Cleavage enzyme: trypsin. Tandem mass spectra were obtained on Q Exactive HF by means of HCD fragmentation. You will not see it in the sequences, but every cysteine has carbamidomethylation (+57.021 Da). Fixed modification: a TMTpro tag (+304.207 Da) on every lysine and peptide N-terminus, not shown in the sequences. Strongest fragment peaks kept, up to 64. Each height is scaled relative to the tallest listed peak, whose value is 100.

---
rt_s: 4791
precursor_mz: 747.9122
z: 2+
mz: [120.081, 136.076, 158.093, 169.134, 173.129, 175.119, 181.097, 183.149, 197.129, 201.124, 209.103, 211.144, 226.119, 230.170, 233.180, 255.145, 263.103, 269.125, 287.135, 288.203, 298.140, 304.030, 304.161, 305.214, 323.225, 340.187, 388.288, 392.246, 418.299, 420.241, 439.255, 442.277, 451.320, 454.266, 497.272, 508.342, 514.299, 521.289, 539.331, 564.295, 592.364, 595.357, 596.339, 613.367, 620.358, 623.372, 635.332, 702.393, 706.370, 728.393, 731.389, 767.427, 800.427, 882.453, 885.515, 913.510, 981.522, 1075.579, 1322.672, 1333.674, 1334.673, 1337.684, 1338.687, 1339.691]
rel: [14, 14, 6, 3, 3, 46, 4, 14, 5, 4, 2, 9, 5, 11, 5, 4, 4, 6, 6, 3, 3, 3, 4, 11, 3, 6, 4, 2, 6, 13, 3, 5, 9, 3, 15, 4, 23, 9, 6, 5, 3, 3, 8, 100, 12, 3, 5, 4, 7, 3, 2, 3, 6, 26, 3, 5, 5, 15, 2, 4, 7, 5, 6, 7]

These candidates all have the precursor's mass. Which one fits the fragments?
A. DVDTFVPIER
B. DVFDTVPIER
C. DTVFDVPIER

Option C: DTVFDVPIER.

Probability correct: 0.99
Interpreted peaks: 120.081 = F immonium, 158.093 = y1-17, 169.134 = int VP-28, 173.129 = int TV-28, 175.119 = y1, 183.149 = int PI-28, 197.129 = int VP, 201.124 = int TV, 211.144 = int PI, 263.103 = int FD, 287.135 = y2-17, 304.161 = y2, 305.214 = cleaved tag, 340.187 = int PIE, 392.246 = a1, 420.241 = b1, 439.255 = int VPIE, 497.272 = y4-17, 514.299 = y4, 521.289 = b2, 592.364 = a3, 595.357 = y5-18, 596.339 = y5-17, 613.367 = y5, 620.358 = b3, 728.393 = y6, 767.427 = b4, 882.453 = b5, 981.522 = b6, 1075.579 = y9